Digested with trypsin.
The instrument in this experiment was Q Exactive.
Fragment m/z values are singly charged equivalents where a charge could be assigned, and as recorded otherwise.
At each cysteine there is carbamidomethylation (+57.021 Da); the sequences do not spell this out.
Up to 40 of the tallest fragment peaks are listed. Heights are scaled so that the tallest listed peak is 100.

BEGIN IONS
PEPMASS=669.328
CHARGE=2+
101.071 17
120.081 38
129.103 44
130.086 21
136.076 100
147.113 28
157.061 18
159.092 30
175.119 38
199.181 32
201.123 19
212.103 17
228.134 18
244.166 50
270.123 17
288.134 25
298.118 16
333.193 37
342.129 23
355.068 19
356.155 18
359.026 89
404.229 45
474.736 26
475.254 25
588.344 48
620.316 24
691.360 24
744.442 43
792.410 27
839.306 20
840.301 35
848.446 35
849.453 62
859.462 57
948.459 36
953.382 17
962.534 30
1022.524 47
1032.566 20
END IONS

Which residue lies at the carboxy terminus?
Arginine, i.e. R.

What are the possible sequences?
EWYDGVLSAAAR
Confidence: 99%

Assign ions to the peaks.
136.076	immonium Y
159.092	immonium W
175.119	y1
288.134	a2
298.118	b2-H2O
475.254	y5
588.344	y6
744.442	y8
859.462	y9
1022.524	y10

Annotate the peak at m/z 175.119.
It is y1 at m/z 175.119: the last residue (R), charge 1+.

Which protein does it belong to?
Cytoplasmic dynein 2 heavy chain 1 (Tb11.02.0030, Q386R7), residues 2059 to 2070.

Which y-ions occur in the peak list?
y1, y5, y6, y8, y9 and y10.

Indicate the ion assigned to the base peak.
m/z 136.076 represents immonium Y, namely the immonium ion of tyrosine.